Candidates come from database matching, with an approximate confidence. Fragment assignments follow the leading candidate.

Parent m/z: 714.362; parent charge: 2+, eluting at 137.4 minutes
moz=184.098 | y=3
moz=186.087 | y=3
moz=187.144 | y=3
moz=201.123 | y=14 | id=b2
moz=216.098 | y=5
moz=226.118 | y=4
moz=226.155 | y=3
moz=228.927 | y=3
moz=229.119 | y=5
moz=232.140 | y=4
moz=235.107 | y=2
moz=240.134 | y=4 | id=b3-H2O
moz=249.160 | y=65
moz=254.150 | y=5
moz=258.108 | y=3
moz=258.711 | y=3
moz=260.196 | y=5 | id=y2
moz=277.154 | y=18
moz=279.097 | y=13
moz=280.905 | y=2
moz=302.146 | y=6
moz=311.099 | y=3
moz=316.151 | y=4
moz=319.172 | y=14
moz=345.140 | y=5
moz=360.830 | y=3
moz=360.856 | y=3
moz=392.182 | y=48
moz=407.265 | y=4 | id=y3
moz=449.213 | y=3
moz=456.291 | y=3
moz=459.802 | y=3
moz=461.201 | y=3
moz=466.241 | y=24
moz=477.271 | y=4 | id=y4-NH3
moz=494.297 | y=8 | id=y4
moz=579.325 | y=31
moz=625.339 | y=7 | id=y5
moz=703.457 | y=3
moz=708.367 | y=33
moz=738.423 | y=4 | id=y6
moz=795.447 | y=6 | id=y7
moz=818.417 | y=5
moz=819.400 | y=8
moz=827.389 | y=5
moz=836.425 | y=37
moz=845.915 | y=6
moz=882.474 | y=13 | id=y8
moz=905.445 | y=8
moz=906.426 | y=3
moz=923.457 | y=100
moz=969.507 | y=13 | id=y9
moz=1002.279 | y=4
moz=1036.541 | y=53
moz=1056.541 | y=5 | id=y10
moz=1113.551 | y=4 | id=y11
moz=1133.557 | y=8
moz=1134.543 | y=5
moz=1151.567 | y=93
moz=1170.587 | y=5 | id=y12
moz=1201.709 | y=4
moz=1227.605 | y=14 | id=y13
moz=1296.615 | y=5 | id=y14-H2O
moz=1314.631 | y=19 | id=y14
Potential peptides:
- LSGGGSSSGLMSFLK	99%
Modified residues: none | Monoisotopic mass: 1426.7126 Da | Explained intensity: 17% | Bond coverage: 13 of 14 | Source protein: Vitamin B12-dependent ribonucleotide reductase (CT0578, Q8KEV4) | Residues: 204-218 | Species: Chlorobaculum tepidum
Apparently also in the isolation window: LYDLSQELFSGR, charge 2, m/z 714.36; its peaks: y2 = 232.140, b2 = 277.154, y3 = 319.172, b3 = 392.182, y4 = 466.241, y5 = 579.325, y6 = 708.367, y7 = 836.425, y8 = 923.457, y9 = 1036.541, y10 = 1151.567

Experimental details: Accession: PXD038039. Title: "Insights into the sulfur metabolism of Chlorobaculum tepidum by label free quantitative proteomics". Sample source (organism): Chlorobaculum tepidum TLS. Digestion enzyme: trypsin. MS/MS fragmentation: HCD.